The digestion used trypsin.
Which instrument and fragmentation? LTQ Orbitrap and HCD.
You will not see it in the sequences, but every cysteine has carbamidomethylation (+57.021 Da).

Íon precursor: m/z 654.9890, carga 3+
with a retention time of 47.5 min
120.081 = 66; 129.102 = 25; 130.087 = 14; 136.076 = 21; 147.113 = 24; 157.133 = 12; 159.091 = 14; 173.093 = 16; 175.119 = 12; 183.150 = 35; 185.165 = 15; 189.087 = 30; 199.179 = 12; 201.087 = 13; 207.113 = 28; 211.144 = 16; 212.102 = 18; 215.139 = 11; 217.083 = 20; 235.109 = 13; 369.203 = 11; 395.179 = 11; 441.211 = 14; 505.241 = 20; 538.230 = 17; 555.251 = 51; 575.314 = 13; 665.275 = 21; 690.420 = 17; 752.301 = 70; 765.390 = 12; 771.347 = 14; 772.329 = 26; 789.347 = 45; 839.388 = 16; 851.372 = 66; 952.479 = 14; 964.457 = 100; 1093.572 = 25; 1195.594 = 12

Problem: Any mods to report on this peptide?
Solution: No.

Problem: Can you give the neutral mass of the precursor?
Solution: 1961.945 Da, found by subtracting 1.00728 from the m/z and multiplying the difference by 3.

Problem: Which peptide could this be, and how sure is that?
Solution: FSPNTQNPIIVSCGWDK, very high

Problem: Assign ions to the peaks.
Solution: 964.457 y8, 752.301 y6, 120.081 immonium F, 851.372 y7, 555.251 int PNTQN, 789.347 b7, 183.150 int PI-CO, 207.113 a2, 772.329 b7-NH3, 129.102 y1-H2O, 147.113 y1, 665.275 y5, 505.241 y4, 212.102 int PN, 211.144 int PI, 771.347 b7-H2O, 130.087 y1-NH3, 159.091 immonium W, 441.211 int PNTQ, 235.109 b2

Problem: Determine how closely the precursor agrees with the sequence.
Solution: From the calculated m/z, 654.9841, an error of +7.4 ppm follows.

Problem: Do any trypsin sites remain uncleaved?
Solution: No site was missed.

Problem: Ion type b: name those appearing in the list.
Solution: b2 and b7.

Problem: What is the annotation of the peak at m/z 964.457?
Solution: It is y8 at m/z 964.457: the last 8 residues (IVSCGWDK), charge 1+.